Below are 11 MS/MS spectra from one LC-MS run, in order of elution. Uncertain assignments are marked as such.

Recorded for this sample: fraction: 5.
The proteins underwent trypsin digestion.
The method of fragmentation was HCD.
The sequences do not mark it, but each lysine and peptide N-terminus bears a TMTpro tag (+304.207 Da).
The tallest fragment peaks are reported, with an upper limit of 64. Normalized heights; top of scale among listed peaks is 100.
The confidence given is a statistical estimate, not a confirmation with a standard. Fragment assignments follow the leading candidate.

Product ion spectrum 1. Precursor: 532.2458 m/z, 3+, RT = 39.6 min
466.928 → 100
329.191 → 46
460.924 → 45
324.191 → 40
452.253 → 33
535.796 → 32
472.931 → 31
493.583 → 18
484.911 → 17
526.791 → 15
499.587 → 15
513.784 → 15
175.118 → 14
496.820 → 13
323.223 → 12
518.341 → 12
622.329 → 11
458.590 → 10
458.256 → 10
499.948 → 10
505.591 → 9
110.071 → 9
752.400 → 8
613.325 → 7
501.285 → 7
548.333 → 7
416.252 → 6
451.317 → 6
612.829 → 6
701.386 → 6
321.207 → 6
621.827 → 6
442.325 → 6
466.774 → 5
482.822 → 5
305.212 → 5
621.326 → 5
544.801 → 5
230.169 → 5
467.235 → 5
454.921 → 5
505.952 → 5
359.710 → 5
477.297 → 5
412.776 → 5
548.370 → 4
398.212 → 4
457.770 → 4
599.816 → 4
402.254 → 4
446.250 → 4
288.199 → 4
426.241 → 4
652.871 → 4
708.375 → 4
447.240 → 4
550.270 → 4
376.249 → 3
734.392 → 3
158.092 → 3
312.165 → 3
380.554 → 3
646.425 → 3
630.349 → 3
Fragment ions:
175.118 → y1 +R
329.191 → y3 +PG
324.191 → b3++ +RAD
359.710 → b4++ +A
416.252 → b5++ +L
466.774 → b6++ +T
550.270 → b7++ +S[Phospho]
158.092 → y1-NH3
312.165 → y3-NH3
398.212 → y4-H3PO4
630.349 → b3-NH3
701.386 → b4-NH3
457.770 → b6-H2O++
501.285 → b7-H3PO4++
499.587 → precursor-H3PO4+++
305.212 → whole tag
Likeliest peptide: RADALTS[Phospho]S[Phospho]PGR
Probability: 65%
Also possible: RADALT[Phospho]SS[Phospho]PGR (30%)

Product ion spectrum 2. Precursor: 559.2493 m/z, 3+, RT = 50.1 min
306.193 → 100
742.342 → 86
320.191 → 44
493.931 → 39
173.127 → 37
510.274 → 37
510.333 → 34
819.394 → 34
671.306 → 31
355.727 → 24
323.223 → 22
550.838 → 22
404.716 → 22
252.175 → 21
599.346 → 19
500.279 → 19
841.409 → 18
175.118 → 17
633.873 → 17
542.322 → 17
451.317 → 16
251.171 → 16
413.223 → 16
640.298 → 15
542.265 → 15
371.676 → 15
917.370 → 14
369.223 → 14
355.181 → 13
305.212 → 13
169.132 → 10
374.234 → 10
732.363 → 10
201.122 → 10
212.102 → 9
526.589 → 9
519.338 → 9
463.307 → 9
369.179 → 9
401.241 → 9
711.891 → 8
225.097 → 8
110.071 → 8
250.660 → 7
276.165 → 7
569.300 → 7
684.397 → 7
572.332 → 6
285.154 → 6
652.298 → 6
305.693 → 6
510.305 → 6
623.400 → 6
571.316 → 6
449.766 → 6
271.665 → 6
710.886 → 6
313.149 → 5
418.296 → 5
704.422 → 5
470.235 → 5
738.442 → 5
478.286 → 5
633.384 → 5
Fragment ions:
175.118 → y1 +R
276.165 → y2 +T
413.223 → y3 +H
542.265 → y4 +E
671.306 → y5 +E
742.342 → y6 +A
371.676 → y6++
841.409 → y7 +V
640.298 → b3-H3PO4
526.589 → precursor-H3PO4+++
110.071 → immonium H
305.212 → whole tag
Likeliest peptide: S[Phospho]VS[Phospho]PVAEEHTR
Probability: 95%
Calculated monoisotopic mass: 1674.7340 Da; Error: -4.7 ppm; Cleavages seen: 7 of 10; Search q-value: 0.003; Order not fixed by the main ion series: S1-P4

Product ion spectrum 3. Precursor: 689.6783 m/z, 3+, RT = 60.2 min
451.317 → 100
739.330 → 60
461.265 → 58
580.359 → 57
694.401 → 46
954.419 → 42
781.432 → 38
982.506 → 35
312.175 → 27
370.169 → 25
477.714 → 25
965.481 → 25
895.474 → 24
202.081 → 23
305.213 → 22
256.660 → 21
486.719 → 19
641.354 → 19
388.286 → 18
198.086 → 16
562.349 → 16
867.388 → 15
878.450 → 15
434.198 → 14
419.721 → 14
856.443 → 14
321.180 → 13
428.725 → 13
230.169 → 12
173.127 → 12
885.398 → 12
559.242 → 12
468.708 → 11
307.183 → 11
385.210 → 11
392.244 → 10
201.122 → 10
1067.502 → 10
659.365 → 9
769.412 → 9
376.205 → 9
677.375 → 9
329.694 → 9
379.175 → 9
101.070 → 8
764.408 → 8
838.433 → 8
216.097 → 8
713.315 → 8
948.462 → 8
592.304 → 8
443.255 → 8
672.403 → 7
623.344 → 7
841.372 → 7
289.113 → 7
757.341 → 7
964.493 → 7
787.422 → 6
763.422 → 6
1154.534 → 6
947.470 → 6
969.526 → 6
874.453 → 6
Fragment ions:
451.317 → y1 +K
580.359 → y2 +E
694.401 → y3 +N
781.432 → y4 +S
895.474 → y5 +N
982.506 → y6 +S
392.244 → b1 +S
559.242 → b2 +S[Phospho]
757.341 → b4 +PT
885.398 → b5 +Q
562.349 → y2-H2O
677.375 → y3-NH3
763.422 → y4-H2O
764.408 → y4-NH3
878.450 → y5-NH3
964.493 → y6-H2O
965.481 → y6-NH3
461.265 → b2-H3PO4
659.365 → b4-H3PO4
739.330 → b4-H2O
787.422 → b5-H3PO4
867.388 → b5-H2O
874.453 → b6-H3PO4
954.419 → b6-H2O
1067.502 → b7-H2O
1154.534 → b8-H2O
173.127 → int(SL-CO)
198.086 → int(QS-H2O)
201.122 → int(SL)
202.081 → int(SN)
216.097 → int(QS)
289.113 → int(SNS)
101.070 → immonium Q
305.213 → whole tag
Likeliest peptide: SS[Phospho]PTQSLSNSNEK
Probability: 98%
Calculated monoisotopic mass: 2066.0178 Da; Error: -2.3 ppm; Cleavages seen: 10 of 12; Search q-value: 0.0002; Order not fixed by the main ion series: P3-T4, S6-L7

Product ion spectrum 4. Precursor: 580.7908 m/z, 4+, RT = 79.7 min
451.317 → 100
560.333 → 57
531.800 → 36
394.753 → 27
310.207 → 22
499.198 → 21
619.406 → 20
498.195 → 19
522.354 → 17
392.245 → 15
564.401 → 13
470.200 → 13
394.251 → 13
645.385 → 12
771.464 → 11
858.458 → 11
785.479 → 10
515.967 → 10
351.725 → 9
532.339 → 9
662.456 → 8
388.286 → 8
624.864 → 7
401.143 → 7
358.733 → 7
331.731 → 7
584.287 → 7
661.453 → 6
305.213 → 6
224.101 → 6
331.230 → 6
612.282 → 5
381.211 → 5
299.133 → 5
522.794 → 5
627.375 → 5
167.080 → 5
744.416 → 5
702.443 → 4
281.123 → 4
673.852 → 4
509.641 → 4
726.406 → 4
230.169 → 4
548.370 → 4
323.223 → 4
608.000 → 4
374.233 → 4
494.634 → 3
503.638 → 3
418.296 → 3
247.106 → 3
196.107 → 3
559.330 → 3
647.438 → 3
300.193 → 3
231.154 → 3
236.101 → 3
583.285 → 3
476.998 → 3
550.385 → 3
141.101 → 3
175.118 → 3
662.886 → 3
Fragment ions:
451.317 → y1 +K
522.354 → y2 +A
619.406 → y3 +P
310.207 → y3++
392.245 → b1 +S
560.333 → b3 +PA
744.416 → b5 +PS
858.458 → b6 +N
702.443 → y4-H3PO4
351.725 → y4-H3PO4++
726.406 → b5-H2O
532.339 → a3
281.123 → int(PSN-H2O)
299.133 → int(PSN)
305.213 → whole tag
Likeliest peptide: SPAPSNPTLS[Phospho]PST[Phospho]PAK
Probability: 70%
Also possible: SPAPSNPTLSPS[Phospho]T[Phospho]PAK (10%); SPAPSNPT[Phospho]LSPST[Phospho]PAK (5%)

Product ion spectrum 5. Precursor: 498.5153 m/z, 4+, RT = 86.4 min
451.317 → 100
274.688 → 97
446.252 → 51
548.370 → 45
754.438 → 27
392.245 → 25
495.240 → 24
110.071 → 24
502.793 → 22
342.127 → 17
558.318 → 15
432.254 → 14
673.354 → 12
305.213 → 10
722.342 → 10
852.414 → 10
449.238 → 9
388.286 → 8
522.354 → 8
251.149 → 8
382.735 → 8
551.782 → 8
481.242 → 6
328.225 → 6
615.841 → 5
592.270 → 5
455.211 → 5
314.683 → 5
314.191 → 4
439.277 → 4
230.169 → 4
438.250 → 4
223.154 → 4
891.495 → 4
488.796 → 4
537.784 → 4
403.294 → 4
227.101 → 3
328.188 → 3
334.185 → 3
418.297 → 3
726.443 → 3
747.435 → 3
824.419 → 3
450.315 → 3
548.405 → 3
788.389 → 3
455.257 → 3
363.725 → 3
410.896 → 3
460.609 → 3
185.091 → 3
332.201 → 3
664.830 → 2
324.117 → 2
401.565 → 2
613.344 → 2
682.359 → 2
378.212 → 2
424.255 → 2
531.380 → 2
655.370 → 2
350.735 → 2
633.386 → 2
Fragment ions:
451.317 → y1 +K
548.370 → y2 +P
274.688 → y2++
332.201 → y3++ +D
392.245 → b1 +S
852.414 → b5
495.240 → b6++ +H
551.782 → b7++ +L
664.830 → b9++ +PE
722.342 → b10++ +D
558.318 → b3-H3PO4
655.370 → b4-H3PO4
754.438 → b5-H3PO4
891.495 → b6-H3PO4
446.252 → b6-H3PO4++
502.793 → b7-H3PO4++
615.841 → b9-H3PO4++
673.354 → b10-H3PO4++
824.419 → a5
223.154 → int(HL-CO)
227.101 → int(PE)
251.149 → int(HL)
324.117 → int(PED-H2O)
334.185 → int(PVH)
342.127 → int(PED)
455.211 → int(LPED)
110.071 → immonium H
305.213 → whole tag
Likeliest peptide: SPS[Phospho]PVHLPEDPK
Probability: 98%
Calculated monoisotopic mass: 1990.0422 Da; Error: -5.1 ppm; Cleavages seen: 7 of 11; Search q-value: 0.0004; Order not fixed by the main ion series: P2-V5, P8-E9

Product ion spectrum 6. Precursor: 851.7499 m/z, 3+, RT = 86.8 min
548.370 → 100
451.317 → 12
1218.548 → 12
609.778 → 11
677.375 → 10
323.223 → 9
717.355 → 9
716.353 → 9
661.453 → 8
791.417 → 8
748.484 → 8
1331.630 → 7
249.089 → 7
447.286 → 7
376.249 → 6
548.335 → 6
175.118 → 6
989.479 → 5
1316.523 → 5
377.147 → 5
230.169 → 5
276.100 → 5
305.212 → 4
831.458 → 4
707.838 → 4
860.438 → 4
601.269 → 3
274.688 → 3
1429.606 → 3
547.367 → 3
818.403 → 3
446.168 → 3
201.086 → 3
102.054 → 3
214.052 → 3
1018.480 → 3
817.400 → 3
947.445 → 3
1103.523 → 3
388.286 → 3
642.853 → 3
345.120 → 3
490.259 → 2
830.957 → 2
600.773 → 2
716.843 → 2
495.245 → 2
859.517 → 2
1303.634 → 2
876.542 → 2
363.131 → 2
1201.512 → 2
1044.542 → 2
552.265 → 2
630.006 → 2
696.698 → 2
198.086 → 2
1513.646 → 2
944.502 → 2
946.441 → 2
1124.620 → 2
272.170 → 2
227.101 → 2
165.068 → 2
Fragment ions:
451.317 → y1 +K
548.370 → y2 +P
274.688 → y2++
661.453 → y3 +L
748.484 → y4 +S
876.542 → y5 +Q
1124.620 → y7 +TM[Oxidation]
376.249 → b1 +A
447.286 → b2 +A
548.335 → b3 +T
677.375 → b4 +E
791.417 → b5 +N
1316.523 → b9
1429.606 → b10 +I
859.517 → y5-NH3
860.438 → b6-H3PO4
989.479 → b7-H3PO4
1103.523 → b8-H3PO4
1218.548 → b9-H3PO4
1331.630 → b10-H3PO4
249.089 → int(TM[Oxidation])
276.100 → int(M[Oxidation]Q)
345.120 → int(M[Oxidation]QS-H2O)
363.131 → int(M[Oxidation]QS)
377.147 → int(TM[Oxidation]Q)
102.054 → immonium E
305.212 → whole tag
Likeliest peptide: AATENS[Phospho]ENDITM[Oxidation]QSLPK
Probability: 98%
Calculated monoisotopic mass: 2552.2326 Da; Error: -1.9 ppm; Cleavages seen: 12 of 16; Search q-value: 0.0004; Order not fixed by the main ion series: S6-D9, T11-M12

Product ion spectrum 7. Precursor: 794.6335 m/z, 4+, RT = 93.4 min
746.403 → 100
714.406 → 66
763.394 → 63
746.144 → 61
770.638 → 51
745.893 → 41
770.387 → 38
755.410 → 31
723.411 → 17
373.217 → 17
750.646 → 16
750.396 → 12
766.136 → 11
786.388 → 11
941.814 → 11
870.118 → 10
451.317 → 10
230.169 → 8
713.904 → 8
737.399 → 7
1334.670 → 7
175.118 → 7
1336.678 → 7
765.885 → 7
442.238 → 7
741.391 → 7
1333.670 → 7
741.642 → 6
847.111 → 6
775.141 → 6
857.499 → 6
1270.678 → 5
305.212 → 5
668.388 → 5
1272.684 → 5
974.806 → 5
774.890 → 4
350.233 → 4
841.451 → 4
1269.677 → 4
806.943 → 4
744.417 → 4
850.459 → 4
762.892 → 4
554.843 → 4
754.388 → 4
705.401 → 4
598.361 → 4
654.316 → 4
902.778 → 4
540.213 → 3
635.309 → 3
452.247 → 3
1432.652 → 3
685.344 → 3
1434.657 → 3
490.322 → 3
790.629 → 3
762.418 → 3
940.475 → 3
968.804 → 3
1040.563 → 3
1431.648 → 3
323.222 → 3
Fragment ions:
175.118 → y1 +R
373.217 → y3 +PT
540.213 → y4 +S[Phospho]
490.322 → b3++ +KLE
554.843 → b4++ +E
598.361 → b5++ +S
442.238 → y4-H3PO4
654.316 → y6-H3PO4
668.388 → b7-H3PO4++
305.212 → whole tag
Likeliest peptide: KLEESAS[Phospho]FESLSPSSRPDS[Phospho]PTR
Probability: 40%
Also possible: KLEES[Phospho]ASFESLSPSSRPDS[Phospho]PTR (15%); KLEESASFESLS[Phospho]PSSRPDS[Phospho]PTR (10%); KLEESASFES[Phospho]LSPSSRPDS[Phospho]PTR (5%); anything else (30%)

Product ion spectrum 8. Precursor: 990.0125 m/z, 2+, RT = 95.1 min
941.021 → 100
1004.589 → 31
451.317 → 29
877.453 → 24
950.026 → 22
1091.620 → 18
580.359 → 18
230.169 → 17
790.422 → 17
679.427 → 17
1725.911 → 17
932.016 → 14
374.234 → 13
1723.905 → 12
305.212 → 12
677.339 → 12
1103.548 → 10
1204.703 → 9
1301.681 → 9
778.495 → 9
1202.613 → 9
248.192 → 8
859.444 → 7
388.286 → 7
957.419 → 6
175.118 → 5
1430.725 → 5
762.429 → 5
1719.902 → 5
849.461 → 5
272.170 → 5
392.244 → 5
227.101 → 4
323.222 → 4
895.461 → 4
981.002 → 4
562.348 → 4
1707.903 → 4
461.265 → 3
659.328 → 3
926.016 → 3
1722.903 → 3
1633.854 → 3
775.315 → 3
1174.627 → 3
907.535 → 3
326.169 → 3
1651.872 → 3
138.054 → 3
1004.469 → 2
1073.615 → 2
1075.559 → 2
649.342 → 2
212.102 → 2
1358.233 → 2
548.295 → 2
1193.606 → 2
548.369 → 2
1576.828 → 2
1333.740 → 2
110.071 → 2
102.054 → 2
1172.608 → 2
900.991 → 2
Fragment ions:
451.317 → y1 +K
580.359 → y2 +E
679.427 → y3 +V
778.495 → y4 +V
907.535 → y5 +E
1004.589 → y6 +P
1091.620 → y7 +S
1204.703 → y8 +L
1333.740 → y9 +E
392.244 → b1 +S
775.315 → b4 +S[Phospho]SE
562.348 → y2-H2O
1073.615 → y7-H2O
461.265 → b2-H3PO4
548.295 → b3-H3PO4
677.339 → b4-H3PO4
790.422 → b5-H3PO4
877.453 → b6-H3PO4
957.419 → b6-H2O
1103.548 → b8-H3PO4
1202.613 → b9-H3PO4
1301.681 → b10-H3PO4
1430.725 → b11-H3PO4
941.021 → precursor-H3PO4++
981.002 → precursor-H2O++
227.101 → int(PE)
326.169 → int(PEV)
102.054 → immonium E
305.212 → whole tag
Likeliest peptide: SS[Phospho]SELSPEVVEK
Probability: 50%
Also possible: SSS[Phospho]ELSPEVVEK (35%); S[Phospho]SSELSPEVVEK (15%)

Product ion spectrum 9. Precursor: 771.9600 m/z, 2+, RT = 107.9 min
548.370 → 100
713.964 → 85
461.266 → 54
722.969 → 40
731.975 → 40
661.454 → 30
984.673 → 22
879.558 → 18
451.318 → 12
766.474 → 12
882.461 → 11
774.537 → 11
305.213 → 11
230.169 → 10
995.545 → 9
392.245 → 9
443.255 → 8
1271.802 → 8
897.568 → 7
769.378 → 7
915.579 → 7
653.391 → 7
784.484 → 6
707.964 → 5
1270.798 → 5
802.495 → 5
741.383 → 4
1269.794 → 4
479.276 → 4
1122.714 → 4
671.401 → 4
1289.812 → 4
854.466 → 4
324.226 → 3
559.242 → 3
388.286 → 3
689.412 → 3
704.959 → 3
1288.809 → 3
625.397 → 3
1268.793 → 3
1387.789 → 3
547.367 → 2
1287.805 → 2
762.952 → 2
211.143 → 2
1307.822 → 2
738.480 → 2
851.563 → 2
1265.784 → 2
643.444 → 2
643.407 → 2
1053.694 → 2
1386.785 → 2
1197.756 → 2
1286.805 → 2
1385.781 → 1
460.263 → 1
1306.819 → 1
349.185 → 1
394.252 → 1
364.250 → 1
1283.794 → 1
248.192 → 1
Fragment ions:
451.318 → y1 +K
548.370 → y2 +P
661.454 → y3 +L
774.537 → y4 +I
984.673 → y6 +PI
392.245 → b1 +S
559.242 → b2 +S[Phospho]
769.378 → b4 +PI
882.461 → b5 +I
995.545 → b6 +L
643.444 → y3-H2O
1053.694 → y7-H3PO4
461.266 → b2-H3PO4
671.401 → b4-H3PO4
784.484 → b5-H3PO4
897.568 → b6-H3PO4
364.250 → a1
741.383 → a4
854.466 → a5
722.969 → precursor-H3PO4++
762.952 → precursor-H2O++
211.143 → int(PI)
324.226 → int(PII)
305.213 → whole tag
Likeliest peptide: SS[Phospho]PIILPK
Probability: 99%
Calculated monoisotopic mass: 1541.9079 Da; Error: -1.6 ppm; Cleavages seen: 6 of 7; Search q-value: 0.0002; Order not fixed by the main ion series: P3-I4

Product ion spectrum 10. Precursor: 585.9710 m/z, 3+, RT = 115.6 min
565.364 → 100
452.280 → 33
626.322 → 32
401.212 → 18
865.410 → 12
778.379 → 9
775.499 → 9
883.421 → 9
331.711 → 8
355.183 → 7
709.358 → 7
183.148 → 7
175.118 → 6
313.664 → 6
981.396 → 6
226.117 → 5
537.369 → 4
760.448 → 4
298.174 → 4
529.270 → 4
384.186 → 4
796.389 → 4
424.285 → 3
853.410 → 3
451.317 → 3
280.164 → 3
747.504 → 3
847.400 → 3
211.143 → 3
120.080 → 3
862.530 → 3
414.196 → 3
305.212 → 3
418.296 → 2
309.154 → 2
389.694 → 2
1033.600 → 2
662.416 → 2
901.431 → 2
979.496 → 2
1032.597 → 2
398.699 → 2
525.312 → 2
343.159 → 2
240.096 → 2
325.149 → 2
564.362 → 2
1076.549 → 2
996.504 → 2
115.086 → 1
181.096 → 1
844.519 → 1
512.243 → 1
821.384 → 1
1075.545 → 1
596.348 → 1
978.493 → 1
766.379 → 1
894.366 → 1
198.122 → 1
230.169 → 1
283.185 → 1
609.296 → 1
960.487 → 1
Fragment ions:
175.118 → y1 +R
401.212 → y3 +PE
529.270 → y4 +Q
626.322 → y5 +P
313.664 → y5++
894.366 → y7 +ST[Phospho]
981.396 → y8 +S
452.280 → b1 +F
565.364 → b2 +L
662.416 → b3 +P
775.499 → b4 +I
862.530 → b5 +S
384.186 → y3-NH3
512.243 → y4-NH3
609.296 → y5-NH3
709.358 → y6-H3PO4
355.183 → y6-H3PO4++
796.389 → y7-H3PO4
398.699 → y7-H3PO4++
883.421 → y8-H3PO4
996.504 → y9-H3PO4
844.519 → b5-H2O
1032.597 → b7-H3PO4
424.285 → a1
537.369 → a2
747.504 → a4
183.148 → int(LP-CO)
198.122 → int(PQ-CO)
211.143 → int(LP)
226.117 → int(PQ)
280.164 → int(PIS-H2O)
298.174 → int(PIS)
120.080 → immonium F
305.212 → whole tag
1033.600 → b7-H3PO4 iso1
Likeliest peptide: FLPISST[Phospho]PQPER
Probability: 98%
Calculated monoisotopic mass: 1754.8929 Da; Error: -1.0 ppm; Cleavages seen: 9 of 11; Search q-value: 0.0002; Order not fixed by the main ion series: S6-T7, P10-E11

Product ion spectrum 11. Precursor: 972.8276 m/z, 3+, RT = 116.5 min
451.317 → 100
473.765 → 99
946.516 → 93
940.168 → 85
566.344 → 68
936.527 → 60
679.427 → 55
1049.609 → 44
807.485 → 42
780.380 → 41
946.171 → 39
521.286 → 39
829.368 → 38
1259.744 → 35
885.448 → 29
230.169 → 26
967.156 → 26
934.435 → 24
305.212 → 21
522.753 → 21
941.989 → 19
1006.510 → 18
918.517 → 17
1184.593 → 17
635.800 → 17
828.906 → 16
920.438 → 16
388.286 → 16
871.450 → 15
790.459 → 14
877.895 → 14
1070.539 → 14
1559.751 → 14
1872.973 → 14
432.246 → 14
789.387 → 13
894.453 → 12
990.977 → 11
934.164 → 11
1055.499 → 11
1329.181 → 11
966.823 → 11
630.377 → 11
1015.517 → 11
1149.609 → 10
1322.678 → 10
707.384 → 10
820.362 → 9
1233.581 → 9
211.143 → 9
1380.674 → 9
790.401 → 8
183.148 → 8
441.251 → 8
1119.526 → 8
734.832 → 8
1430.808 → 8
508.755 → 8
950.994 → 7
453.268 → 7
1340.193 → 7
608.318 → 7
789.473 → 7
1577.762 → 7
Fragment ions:
451.317 → y1 +K
566.344 → y2 +D
679.427 → y3 +L
807.485 → y4 +Q
936.527 → y5 +E
1049.609 → y6 +L
1259.744 → y8 +PL
630.377 → y8++
1430.808 → y10 +GN
1872.973 → y14
521.286 → b2 +TD
608.318 → b3 +S
707.384 → b4 +V
432.246 → b5++ +R
522.753 → b6++ +T[Phospho]
635.800 → b8++ +PE
829.368 → b12++
877.895 → b13++ +P
934.435 → b14++ +L
990.977 → b15++ +L
1055.499 → b16++ +E
1119.526 → b17++ +Q
1233.581 → b19++ +LD
789.473 → y4-H2O
790.459 → y4-NH3
918.517 → y5-H2O
1149.609 → y18-H3PO4++
946.516 → b6-H3PO4
473.765 → b6-H3PO4++
734.832 → b10-H2O++
1559.751 → b12-H3PO4
780.380 → b12-H3PO4++
820.362 → b12-H2O++
828.906 → b13-H3PO4++
885.448 → b14-H3PO4++
941.989 → b15-H3PO4++
1006.510 → b16-H3PO4++
1070.539 → b17-H3PO4++
1184.593 → b19-H3PO4++
940.168 → precursor-H3PO4+++
966.823 → precursor-H2O+++
967.156 → precursor-NH3+++
183.148 → int(PL-CO)
211.143 → int(PL)
453.268 → int(PLLE)
305.212 → whole tag
Likeliest peptide: TDSVRT[Phospho]PESEGNPLLEQLDK
Probability: 99%
Calculated monoisotopic mass: 2915.4774 Da; Error: -5.6 ppm; Cleavages seen: 15 of 19; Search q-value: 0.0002; Order not fixed by the main ion series: T1-D2, P7-E8, S9-E10, G11-N12